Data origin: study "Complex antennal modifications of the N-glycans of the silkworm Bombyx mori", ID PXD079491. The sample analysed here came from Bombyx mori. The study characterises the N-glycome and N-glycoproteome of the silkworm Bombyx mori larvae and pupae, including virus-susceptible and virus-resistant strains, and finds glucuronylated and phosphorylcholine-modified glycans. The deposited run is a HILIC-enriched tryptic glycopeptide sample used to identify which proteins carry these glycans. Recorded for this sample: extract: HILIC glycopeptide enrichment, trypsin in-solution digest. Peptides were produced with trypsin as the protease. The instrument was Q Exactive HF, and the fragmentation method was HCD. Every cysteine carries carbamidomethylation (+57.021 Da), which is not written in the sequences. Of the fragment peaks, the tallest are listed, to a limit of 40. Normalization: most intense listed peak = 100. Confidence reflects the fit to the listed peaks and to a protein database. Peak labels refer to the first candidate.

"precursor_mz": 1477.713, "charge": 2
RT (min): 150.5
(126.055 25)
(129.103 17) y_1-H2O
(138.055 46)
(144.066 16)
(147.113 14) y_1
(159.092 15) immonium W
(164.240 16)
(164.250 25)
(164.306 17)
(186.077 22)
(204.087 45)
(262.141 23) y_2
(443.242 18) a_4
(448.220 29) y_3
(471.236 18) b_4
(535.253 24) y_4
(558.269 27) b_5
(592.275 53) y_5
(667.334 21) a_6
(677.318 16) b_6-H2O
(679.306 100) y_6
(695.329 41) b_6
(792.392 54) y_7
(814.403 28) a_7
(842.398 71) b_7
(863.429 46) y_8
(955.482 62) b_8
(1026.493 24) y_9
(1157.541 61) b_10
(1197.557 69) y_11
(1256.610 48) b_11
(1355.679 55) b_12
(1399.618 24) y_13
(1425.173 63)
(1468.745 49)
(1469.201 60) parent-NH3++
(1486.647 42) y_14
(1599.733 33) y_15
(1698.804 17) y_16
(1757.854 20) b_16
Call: LYGHSHFISDVVLSSDGNYALSGSWDK (firm, 99%)
Formula: C133H192N34O43
Explained intensity: 78%
Bond coverage: 20 of 26
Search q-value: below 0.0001
Measured neutral mass: 2953.411 Da
Residues whose order the peaks leave open: L1-H4, S9-D10, S15-D16, G17-N18